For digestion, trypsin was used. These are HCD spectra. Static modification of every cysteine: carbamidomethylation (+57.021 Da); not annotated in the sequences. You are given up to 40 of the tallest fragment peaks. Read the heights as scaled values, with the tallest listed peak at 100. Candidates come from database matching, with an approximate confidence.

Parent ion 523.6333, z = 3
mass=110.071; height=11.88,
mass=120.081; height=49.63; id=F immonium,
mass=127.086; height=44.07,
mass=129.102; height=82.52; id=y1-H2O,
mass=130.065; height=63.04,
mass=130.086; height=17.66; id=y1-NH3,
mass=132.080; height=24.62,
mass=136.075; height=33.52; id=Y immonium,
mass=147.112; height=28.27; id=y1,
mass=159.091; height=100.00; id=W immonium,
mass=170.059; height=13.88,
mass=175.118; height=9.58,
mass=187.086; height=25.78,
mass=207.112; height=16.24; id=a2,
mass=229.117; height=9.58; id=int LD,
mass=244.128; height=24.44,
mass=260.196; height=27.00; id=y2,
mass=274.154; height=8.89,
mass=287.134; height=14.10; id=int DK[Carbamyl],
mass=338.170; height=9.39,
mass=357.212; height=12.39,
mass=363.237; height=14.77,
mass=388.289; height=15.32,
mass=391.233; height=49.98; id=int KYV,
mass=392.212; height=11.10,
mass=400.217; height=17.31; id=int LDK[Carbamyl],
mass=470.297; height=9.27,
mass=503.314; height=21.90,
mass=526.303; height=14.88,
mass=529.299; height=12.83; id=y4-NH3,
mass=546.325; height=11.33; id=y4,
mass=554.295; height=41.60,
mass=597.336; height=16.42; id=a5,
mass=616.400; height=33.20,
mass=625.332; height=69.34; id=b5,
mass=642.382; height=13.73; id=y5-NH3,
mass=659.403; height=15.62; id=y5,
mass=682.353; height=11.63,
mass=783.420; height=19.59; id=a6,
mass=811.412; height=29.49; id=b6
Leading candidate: SFKYVWVLDK[Carbamyl]LK
Conf.: 85%
Modifications: carbamylation on K10
Molecular formula: C77H117N17O18
Calculated monoisotopic mass: 1567.8763 Da
Share of listed intensity explained: 60%
Bond coverage: 6 of 11
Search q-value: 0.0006
Stretches of unproven order: S1-V5, D9-K10